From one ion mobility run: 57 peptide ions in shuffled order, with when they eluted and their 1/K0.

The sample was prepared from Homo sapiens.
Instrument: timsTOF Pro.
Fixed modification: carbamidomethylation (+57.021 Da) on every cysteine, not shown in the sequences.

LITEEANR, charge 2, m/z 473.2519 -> 1/K0 0.817, RT 22.7 min
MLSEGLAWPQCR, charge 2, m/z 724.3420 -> 1/K0 1.013, RT 60.1 min
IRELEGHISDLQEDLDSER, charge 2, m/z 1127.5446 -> 1/K0 1.214, RT 54.3 min
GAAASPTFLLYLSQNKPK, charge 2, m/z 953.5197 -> 1/K0 1.262, RT 68.6 min
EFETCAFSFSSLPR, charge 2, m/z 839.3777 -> 1/K0 1.067, RT 75.7 min
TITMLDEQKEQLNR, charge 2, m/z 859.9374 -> 1/K0 1.118, RT 41.2 min
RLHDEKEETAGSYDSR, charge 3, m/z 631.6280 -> 1/K0 0.862, RT 14.8 min
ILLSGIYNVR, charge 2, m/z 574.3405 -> 1/K0 0.920, RT 63.6 min
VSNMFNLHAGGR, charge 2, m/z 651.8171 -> 1/K0 0.936, RT 39.1 min
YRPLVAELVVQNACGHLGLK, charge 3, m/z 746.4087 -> 1/K0 1.025, RT 71.0 min
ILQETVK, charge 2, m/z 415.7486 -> 1/K0 0.787, RT 24.2 min
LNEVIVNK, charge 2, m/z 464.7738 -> 1/K0 0.795, RT 30.6 min
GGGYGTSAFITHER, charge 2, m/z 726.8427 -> 1/K0 1.039, RT 34.4 min
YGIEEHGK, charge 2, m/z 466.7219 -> 1/K0 0.791, RT 13.2 min
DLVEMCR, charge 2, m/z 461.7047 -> 1/K0 0.802, RT 37.8 min
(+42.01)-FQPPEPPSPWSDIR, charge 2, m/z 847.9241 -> 1/K0 1.055, RT 49.8 min
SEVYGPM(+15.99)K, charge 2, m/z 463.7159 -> 1/K0 0.800, RT 17.2 min
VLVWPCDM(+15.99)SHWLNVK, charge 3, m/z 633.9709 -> 1/K0 0.876, RT 72.2 min
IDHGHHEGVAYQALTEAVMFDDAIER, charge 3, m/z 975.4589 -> 1/K0 1.063, RT 77.7 min
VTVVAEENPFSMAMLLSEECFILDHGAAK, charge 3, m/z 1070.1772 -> 1/K0 1.197, RT 106.2 min
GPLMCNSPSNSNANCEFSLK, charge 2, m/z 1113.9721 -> 1/K0 1.206, RT 54.2 min
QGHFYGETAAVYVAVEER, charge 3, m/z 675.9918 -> 1/K0 0.980, RT 56.6 min
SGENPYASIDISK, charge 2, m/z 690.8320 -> 1/K0 0.983, RT 46.9 min
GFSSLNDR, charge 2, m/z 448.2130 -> 1/K0 0.798, RT 25.8 min
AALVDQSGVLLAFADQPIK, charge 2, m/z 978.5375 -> 1/K0 1.165, RT 90.5 min
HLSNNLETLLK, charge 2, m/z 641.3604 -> 1/K0 0.972, RT 50.5 min
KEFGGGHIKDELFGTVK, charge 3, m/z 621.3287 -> 1/K0 0.866, RT 44.3 min
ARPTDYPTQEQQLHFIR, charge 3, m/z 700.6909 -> 1/K0 0.954, RT 44.5 min
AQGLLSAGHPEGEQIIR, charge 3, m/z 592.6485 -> 1/K0 0.848, RT 46.8 min
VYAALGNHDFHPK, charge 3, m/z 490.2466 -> 1/K0 0.800, RT 31.7 min
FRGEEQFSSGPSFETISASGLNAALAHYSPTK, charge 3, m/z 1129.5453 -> 1/K0 1.097, RT 77.8 min
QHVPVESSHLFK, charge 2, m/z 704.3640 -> 1/K0 0.995, RT 30.9 min
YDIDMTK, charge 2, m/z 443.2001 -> 1/K0 0.799, RT 34.6 min
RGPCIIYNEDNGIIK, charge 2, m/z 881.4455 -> 1/K0 1.104, RT 49.1 min
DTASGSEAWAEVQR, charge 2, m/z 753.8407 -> 1/K0 0.988, RT 43.5 min
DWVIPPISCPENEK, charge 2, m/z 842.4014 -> 1/K0 1.040, RT 71.9 min
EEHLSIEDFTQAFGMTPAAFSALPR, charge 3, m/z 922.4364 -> 1/K0 0.995, RT 103.0 min
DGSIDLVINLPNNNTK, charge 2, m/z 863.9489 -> 1/K0 1.077, RT 73.7 min
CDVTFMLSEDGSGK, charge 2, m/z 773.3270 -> 1/K0 1.040, RT 58.0 min
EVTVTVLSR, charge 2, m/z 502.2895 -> 1/K0 0.842, RT 43.2 min
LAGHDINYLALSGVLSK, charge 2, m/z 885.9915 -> 1/K0 1.129, RT 71.6 min
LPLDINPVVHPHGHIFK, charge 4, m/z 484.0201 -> 1/K0 0.831, RT 55.5 min
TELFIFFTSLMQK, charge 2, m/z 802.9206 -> 1/K0 1.059, RT 106.7 min
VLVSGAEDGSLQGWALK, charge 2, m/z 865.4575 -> 1/K0 1.082, RT 69.1 min
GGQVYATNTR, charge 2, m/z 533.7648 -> 1/K0 0.855, RT 15.8 min
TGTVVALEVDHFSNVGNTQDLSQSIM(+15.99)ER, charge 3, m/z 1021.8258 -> 1/K0 1.084, RT 72.3 min
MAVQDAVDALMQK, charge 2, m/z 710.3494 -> 1/K0 1.000, RT 75.1 min
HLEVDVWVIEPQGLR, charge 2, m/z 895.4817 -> 1/K0 1.121, RT 77.8 min
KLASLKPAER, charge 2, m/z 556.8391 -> 1/K0 0.882, RT 15.2 min
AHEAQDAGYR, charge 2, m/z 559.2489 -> 1/K0 0.841, RT 0.2 min
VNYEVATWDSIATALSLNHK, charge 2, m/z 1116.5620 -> 1/K0 1.325, RT 92.9 min
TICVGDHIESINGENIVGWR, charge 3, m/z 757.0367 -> 1/K0 1.014, RT 68.3 min
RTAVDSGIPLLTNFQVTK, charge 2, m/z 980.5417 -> 1/K0 1.167, RT 75.1 min
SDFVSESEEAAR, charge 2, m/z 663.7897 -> 1/K0 0.945, RT 37.8 min
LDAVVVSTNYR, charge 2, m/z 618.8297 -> 1/K0 0.917, RT 46.6 min
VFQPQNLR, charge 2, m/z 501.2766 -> 1/K0 0.851, RT 35.4 min
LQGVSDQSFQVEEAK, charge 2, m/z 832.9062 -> 1/K0 1.052, RT 46.9 min